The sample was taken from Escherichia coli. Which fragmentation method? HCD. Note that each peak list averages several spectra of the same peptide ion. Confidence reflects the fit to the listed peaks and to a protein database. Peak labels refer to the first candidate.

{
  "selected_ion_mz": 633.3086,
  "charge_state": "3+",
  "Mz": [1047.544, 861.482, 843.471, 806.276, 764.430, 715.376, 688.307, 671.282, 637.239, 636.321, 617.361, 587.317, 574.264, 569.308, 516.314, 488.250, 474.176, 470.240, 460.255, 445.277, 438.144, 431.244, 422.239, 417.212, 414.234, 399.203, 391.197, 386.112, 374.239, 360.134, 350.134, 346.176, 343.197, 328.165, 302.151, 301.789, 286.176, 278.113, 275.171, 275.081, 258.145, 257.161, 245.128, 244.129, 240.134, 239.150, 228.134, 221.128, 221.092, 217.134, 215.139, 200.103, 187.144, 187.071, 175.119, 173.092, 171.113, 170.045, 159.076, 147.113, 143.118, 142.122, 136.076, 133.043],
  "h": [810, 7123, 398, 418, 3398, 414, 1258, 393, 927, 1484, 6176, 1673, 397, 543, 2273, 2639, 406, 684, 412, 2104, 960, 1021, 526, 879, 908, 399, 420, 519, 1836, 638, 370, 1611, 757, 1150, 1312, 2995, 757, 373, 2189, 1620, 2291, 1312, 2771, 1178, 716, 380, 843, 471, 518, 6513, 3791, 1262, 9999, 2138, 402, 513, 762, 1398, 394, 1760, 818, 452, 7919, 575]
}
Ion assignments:
| m/z | ion |
|---|---|
| 147.113 | y_1 |
| 275.171 | y_2 |
| 374.239 | y_3 |
| 445.277 | y_4 |
| 516.314 | y_5 |
| 617.361 | y_6 |
| 764.430 | y_7 |
| 861.482 | y_8 |
| 431.244 | y_8^2+ |
| 1047.544 | y_10 |
| 215.139 | b_2 |
| 286.176 | b_3 |
| 414.234 | b_4 |
| 574.264 | b_5 |
| 688.307 | b_6 |
| 257.161 | y_2-18 |
| 258.145 | y_2-17 |
| 843.471 | y_8-18 |
| 422.239 | y_8-18^2+ |
| 671.282 | b_6-17 |
| 187.144 | a_2 |
| 143.118 | int(AV-28) |
| 159.076 | int(GE-28) |
| 171.113 | int(AV) |
| 173.092 | int(TA) |
| 187.071 | int(GE) |
| 200.103 | int(AQ) |
| 217.134 | int(PF-28) |
| 221.092 | int(YG) |
| 228.134 | int(VQ) |
| 244.129 | int(TAA) |
| 245.128 | int(PF) |
| 275.081 | int(C[Carbamidomethyl]N) |
| 278.113 | int(NY) |
| 328.165 | int(PFT-18) |
| 343.197 | int(TAAV) |
| 346.176 | int(PFT) |
| 350.134 | int(YGE) |
| 360.134 | int(AQC[Carbamidomethyl]) |
| 391.197 | int(FTAA) |
| 417.212 | int(PFTA) |
| 438.144 | int(C[Carbamidomethyl]NY) |
| 474.176 | int(AQC[Carbamidomethyl]N) |
| 488.250 | int(PFTAA) |
| 587.317 | int(PFTAAV) |
| 133.043 | immonium C(cam) |
| 136.076 | immonium Y |
Peptide matches:
1. TIAQC[Carbamidomethyl]NYGEPFTAAVQK	99%
Bond coverage: 14 of 16